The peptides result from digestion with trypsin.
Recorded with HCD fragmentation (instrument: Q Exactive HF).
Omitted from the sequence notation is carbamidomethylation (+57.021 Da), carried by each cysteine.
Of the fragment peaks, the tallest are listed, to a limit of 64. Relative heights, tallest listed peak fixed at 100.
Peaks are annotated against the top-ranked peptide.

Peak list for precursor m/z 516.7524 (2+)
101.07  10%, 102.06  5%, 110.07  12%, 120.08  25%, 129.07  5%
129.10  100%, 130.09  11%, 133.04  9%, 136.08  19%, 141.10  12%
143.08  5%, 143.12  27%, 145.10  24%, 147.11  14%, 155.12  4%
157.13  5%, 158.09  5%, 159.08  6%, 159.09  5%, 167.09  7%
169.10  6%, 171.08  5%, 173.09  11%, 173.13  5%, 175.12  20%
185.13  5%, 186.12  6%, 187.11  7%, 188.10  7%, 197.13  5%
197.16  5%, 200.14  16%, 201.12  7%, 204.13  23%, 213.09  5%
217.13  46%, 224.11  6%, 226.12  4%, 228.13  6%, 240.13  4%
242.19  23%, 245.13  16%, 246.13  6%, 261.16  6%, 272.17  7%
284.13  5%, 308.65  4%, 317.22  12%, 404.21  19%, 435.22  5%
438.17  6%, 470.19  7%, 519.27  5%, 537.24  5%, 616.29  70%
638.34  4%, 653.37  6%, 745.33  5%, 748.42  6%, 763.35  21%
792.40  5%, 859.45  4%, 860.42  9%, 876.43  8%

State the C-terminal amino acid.
The residue is lysine (K).

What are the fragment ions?
102.06 (immonium E), 120.08 (immonium F), 129.10 (y1-18), 130.09 (y1-17), 145.10 (a2), 147.11 (y1), 173.09 (b2), 284.13 (int. PDA), 308.65 (y6^2), 404.21 (y4), 470.19 (int. PDAGE), 616.29 (y6), 860.42 (y8)

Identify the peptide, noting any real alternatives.
TAPFPDAGEK
Chance of being right: 95%